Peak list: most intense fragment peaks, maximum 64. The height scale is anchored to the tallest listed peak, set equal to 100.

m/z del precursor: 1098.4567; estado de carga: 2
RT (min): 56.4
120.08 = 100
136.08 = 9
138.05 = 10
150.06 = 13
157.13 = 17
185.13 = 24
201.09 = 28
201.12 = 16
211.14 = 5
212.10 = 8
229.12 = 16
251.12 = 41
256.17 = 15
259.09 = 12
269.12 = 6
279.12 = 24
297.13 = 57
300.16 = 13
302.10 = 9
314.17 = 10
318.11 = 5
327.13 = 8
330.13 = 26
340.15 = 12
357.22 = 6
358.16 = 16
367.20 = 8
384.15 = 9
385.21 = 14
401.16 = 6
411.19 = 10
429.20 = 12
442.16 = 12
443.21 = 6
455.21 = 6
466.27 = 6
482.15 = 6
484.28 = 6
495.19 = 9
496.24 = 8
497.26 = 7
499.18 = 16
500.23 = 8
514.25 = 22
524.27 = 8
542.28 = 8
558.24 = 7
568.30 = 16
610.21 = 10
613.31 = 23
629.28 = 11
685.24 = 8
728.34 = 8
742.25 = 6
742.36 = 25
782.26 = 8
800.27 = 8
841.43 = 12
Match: ALAEEVEVQDGPNDDGEMFM
Estimated confidence: good, 90%
Chemical formula: C91H138N22O37S2 | Mass error: -2.1 ppm | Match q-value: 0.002 | Protein: Cytochrome c1, heme protein, mitochondrial (Cyc1, Q9D0M3) | Termini: one end was not made by the enzyme | Residues the ladder does not order: A1-L2, Q9-M18
Assignments: 150.06: y1+, 297.13: y2+, 185.13: b2+, 256.17: b3+, 385.21: b4+, 514.25: b5+, 613.31: b6+, 742.36: b7+, 841.43: b8+, 279.12: y2-H2O+, 367.20: b4-H2O+, 496.24: b5-H2O+, 157.13: a2+, 201.09: int AE, 201.12: int EV-CO, 212.10: int PN, 229.12: int EV, 259.09: int EE, 269.12: int GPN, 302.10: int DGE, 314.17: int LAE, 318.11: int GEM, 327.13: int PND, 330.13: int AEE, 340.15: int EEV-H2O, 358.16: int EEV, 384.15: int DGPN, 429.20: int AEEV, 442.16: int PNDD, 443.21: int LAEE, 499.18: int PNDDG, 120.08: immonium F

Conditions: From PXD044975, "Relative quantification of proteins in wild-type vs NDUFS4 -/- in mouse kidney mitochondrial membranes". The biological material was derived from Mus musculus. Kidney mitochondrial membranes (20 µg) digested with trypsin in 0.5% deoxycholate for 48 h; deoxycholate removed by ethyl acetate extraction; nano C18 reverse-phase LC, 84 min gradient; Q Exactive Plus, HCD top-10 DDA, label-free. Recorded for this sample: material: kidney mitochondrial membranes; genotype: Ndufs4 knockout (-/-); health: Leigh syndrome model; time: age 4-5 weeks. Digestion of the proteins employed trypsin. The experiment used HCD for fragmentation.